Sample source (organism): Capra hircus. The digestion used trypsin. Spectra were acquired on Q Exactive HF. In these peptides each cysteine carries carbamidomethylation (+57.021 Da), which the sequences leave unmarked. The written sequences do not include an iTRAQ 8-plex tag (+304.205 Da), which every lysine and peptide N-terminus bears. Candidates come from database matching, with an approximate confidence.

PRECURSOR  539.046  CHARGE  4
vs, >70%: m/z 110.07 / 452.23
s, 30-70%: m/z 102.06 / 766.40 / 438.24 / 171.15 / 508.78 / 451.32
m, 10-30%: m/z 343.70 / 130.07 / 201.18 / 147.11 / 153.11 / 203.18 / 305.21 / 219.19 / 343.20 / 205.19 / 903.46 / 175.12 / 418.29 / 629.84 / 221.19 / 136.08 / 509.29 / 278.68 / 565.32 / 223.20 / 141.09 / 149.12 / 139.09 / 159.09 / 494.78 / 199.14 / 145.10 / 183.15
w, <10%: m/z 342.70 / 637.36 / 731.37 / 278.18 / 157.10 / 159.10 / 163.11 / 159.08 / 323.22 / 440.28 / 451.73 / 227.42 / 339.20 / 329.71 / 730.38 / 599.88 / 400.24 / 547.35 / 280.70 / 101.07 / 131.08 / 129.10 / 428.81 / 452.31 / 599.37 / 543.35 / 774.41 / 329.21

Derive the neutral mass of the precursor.
Mass (neutral) 2152.155 Da, computed as (m/z − 1.00728) × 4.

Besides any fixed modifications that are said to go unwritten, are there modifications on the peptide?
Nope.

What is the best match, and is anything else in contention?
GFQEHIIEVEESK [0.99]

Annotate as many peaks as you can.
- 451.32: y1
- 637.36: b3
- 766.40: b4
- 903.46: b5
- 452.23: b5++
- 508.78: b6++
- 565.32: b7++
- 629.84: b8++
- 101.07: immonium Q
- 102.06: immonium E
- 110.07: immonium H